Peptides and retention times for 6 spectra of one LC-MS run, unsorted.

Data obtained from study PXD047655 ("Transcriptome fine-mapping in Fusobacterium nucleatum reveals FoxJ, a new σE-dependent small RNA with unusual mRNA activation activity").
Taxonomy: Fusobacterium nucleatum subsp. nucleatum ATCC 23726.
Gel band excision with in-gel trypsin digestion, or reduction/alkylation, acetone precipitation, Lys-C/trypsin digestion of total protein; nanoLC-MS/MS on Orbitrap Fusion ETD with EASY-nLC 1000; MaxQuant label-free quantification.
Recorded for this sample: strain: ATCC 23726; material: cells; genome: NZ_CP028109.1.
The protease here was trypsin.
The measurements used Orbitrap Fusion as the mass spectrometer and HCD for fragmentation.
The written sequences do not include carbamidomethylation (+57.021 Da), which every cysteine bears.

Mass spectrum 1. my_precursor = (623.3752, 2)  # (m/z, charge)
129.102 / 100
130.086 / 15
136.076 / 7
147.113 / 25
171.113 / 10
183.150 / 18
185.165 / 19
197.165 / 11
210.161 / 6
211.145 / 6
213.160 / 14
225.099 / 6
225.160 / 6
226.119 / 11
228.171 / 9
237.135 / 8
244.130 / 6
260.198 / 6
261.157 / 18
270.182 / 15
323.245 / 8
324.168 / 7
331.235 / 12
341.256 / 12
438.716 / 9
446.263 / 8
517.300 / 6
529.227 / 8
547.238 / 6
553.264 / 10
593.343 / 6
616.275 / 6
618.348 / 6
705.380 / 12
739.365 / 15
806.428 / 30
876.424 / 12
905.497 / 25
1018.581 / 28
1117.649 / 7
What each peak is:
129.102: y1-H2O
806.428: y8
1018.581: y10
147.113: y1
905.497: y9
185.165: int VI-CO
130.086: y1-NH3
213.160: int VI
331.235: y3
341.256: b3
705.380: y7
228.171: b2
446.263: y4
323.245: b3-H2O
1117.649: y11
210.161: b2-H2O
260.198: y2
517.300: y5
211.145: b2-NH3
618.348: y6
Matches:
1. KVIVTSTADAIK (high, 99%)
Likely interfering peptide: IGVVHSVYENK (2+, m/z 622.84): b2 171.113, y2 261.157, b3 270.182, y4 553.264, b6 593.343, y6 739.365, y7 876.424
Eluted at 44.1 min

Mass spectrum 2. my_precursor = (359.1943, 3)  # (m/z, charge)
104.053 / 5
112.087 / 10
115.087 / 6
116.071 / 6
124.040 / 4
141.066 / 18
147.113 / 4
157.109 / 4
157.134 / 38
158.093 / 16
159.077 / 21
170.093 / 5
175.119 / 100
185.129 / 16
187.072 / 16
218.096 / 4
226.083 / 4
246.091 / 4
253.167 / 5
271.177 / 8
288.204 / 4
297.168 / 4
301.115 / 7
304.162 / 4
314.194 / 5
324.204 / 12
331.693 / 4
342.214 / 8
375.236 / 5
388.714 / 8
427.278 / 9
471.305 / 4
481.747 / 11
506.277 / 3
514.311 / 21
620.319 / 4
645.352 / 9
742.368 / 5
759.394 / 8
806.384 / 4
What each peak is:
175.119: y1
514.311: y4-NH3
159.077: int GE-CO
187.072: int GE
158.093: y1-NH3
481.747: y8++
112.087: imm(R-NH3)
645.352: y5-NH3
427.278: y3-NH3
388.714: y6++
759.394: y6-NH3
301.115: int GEN
104.053: imm(M)
314.194: y2-NH3
331.693: y5++
218.096: int NM-CO
246.091: int NM
157.109: y1-H2O
Matches:
1. IGENMSLRR (high, 99%)
Eluted at 41.9 min

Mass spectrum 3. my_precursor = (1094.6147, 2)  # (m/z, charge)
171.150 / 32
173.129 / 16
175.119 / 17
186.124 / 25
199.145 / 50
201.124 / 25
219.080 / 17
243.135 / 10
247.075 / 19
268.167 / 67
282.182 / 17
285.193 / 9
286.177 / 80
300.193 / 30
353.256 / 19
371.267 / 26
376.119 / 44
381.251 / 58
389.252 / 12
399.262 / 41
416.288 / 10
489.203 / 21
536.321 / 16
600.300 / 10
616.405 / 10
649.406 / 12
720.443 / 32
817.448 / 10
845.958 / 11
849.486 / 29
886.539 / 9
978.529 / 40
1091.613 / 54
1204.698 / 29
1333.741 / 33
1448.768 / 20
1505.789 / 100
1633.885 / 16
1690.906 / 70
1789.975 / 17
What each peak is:
1505.789: y13
286.177: b3
1690.906: y15
268.167: b3-H2O
381.251: b4-H2O
1091.613: y9
199.145: b2
399.262: b4
978.529: y8
1333.741: y11
720.443: y6
171.150: a2
300.193: int VSL
1204.698: y10
849.486: y7
371.267: a4
201.124: int SL
186.124: int GK
1448.768: y12
1789.975: y16
282.182: int VSL-H2O
175.119: y1
173.129: int SL-CO
536.321: y4
1633.885: y14
389.252: y3
649.406: y5
845.958: y15++
817.448: y14++
243.135: int EI
285.193: int VGK
Matches:
1. VVSLVGKGDEIIEEALFLTR (high, 99%)
Eluted at 131.6 min

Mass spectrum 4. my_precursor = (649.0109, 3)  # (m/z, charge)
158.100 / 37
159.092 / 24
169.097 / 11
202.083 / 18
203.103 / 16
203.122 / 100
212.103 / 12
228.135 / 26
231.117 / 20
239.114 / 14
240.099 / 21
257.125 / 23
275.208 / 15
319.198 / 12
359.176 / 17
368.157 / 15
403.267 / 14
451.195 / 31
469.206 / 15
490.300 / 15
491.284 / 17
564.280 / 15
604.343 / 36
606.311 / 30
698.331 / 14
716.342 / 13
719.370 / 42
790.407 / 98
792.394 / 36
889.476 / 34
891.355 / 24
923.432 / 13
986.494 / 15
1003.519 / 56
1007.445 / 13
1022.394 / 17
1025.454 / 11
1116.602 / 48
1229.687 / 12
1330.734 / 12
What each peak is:
203.122: a2
790.407: y8
1003.519: y10
1116.602: y11
719.370: y7
604.343: y6
889.476: y9
228.135: int VQ
257.125: int QQ
231.117: b2
202.083: int NS
359.176: b3
986.494: y10-NH3
490.300: y5
275.208: y2
698.331: b6-H2O
403.267: y4
716.342: b6
1330.734: y13
1229.687: y12
Matches:
1. MVQQQTILNVADNSGAKK (high, 99%)
Likely interfering peptide: TEELHQDTAMWDTATAK (3+, m/z 649.96): y3 319.198, y5 491.284, y6 606.311, y7 792.394, y8 923.432, b9 1025.454
Eluted at 63.7 min

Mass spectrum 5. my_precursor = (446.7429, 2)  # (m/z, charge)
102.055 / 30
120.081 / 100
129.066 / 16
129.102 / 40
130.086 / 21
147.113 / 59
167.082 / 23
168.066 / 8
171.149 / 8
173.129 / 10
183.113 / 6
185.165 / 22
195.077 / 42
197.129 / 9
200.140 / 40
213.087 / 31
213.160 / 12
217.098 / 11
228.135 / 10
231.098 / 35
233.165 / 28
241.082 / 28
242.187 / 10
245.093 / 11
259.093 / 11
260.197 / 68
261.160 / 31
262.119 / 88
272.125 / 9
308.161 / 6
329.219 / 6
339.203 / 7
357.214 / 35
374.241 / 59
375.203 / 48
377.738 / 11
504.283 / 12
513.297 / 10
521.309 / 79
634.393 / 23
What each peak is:
120.081: imm(F)
262.119: int FN
521.309: y4
260.197: y2
374.241: y3
147.113: y1
375.203: int LFN
129.102: y1-H2O
200.140: int NL-CO
357.214: y3-NH3
231.098: a2
261.160: y4++
102.055: a1
241.082: b2-H2O
634.393: y5
130.086: y1-NH3
504.283: y4-NH3
259.093: b2
228.135: int NL
242.187: y2-H2O
Matches:
1. EELFNLK (high, 99%)
Eluted at 72.9 min

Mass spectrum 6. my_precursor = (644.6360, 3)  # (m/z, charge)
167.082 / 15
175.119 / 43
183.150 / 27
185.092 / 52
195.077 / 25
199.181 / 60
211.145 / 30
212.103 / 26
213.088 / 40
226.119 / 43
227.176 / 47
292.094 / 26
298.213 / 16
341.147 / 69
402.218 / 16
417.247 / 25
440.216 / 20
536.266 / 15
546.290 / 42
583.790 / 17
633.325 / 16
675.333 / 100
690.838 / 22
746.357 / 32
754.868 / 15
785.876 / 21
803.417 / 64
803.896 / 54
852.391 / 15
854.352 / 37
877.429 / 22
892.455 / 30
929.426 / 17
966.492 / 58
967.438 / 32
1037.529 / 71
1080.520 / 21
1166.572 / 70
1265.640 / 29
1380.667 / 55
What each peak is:
675.333: y5
1037.529: y8
1166.572: y9
341.147: int PQD
966.492: y7
1380.667: y11
185.092: a2
175.119: y1
226.119: int PQ
546.290: y4
213.088: b2
746.357: y12-NH3++
1265.640: y10
212.103: int PN
195.077: b2-H2O
417.247: y3
690.838: y11++
440.216: int PQDV
583.790: y9++
633.325: y10++
402.218: y6++
754.868: y12++
Matches:
1. DPNPQDVEAYKEELER (high, 99%)
Eluted at 74.8 min